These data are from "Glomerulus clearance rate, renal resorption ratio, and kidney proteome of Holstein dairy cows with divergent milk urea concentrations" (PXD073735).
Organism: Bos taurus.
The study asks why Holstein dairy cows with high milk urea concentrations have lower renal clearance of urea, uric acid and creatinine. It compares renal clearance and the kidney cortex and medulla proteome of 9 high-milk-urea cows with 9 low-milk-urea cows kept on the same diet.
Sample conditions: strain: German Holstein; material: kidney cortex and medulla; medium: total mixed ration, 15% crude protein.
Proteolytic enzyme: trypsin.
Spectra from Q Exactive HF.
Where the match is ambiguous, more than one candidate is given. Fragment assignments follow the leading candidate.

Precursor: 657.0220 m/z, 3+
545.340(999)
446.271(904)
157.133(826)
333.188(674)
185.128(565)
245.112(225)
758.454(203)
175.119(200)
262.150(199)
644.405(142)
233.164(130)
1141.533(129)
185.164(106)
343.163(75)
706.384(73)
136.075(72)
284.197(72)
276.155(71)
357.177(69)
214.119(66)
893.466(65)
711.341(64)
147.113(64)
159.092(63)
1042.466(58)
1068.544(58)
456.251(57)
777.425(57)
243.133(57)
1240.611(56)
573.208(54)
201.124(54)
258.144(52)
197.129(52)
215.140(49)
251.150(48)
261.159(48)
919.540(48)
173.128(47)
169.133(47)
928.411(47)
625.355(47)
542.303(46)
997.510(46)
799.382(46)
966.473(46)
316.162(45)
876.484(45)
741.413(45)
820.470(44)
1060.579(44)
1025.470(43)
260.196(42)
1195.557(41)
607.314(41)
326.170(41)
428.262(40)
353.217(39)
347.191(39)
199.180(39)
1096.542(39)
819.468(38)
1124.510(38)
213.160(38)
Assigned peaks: 157.13 is a2 | 175.12 is y1 | 185.13 is b2 | 185.16 is internal IV-CO | 213.16 is internal IV | 214.12 is internal VN | 215.14 is internal EL-CO | 243.13 is internal EL | 251.15 is internal LH | 262.15 is y2 | 284.20 is b3 | 316.16 is y3-NH3 | 333.19 is y3 | 343.16 is internal VNE | 357.18 is internal NEL | 428.26 is y4-H2O | 446.27 is y4 | 545.34 is y5 | 644.41 is y6 | 758.45 is y7 | 966.47 is y9
Matches:
- AIVNELLHLGC(+47.98)NVVIASR | 0.85
Monoisotopic mass: 1968.0462 Da
Matched intensity: 68%
Cleavages seen: 10 of 17